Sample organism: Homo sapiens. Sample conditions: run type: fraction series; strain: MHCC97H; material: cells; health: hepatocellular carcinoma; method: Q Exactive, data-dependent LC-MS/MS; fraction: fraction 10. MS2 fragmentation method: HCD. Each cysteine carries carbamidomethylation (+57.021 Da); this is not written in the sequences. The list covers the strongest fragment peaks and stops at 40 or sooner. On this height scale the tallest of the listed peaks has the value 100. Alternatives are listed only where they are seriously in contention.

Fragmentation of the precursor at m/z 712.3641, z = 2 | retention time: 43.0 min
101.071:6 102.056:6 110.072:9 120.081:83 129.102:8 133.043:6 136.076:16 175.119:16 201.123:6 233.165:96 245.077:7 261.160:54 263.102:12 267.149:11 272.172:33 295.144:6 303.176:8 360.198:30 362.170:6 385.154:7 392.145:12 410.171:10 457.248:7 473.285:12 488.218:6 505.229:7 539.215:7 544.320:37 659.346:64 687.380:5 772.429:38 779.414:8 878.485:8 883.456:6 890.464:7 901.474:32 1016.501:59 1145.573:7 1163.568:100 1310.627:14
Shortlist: {"IFFDEIDAIGGAR": 0.99}
Elemental formula: C65H98N16O20
Share of listed intensity explained: 83%
Cleavages seen: 11 of 12
Organism: Homo sapiens
Marked peaks: 175.12: y1 +R | 303.18: y3 +GA | 360.20: y4 +G | 473.29: y5 +I | 544.32: y6 +A | 659.35: y7 +D | 772.43: y8 +I | 901.47: y9 +E | 1016.50: y10 +D | 1163.57: y11 +F | 1310.63: y12 +F | 261.16: b2 +IF | 883.46: y9-H2O | 233.17: a2 | 245.08: int DE | 263.10: int FD | 267.15: int FF-CO | 295.14: int FF | 392.15: int FDE | 410.17: int FFD | 505.23: int FDEI | 539.22: int FFDE | 102.06: imm(E) | 120.08: imm(F)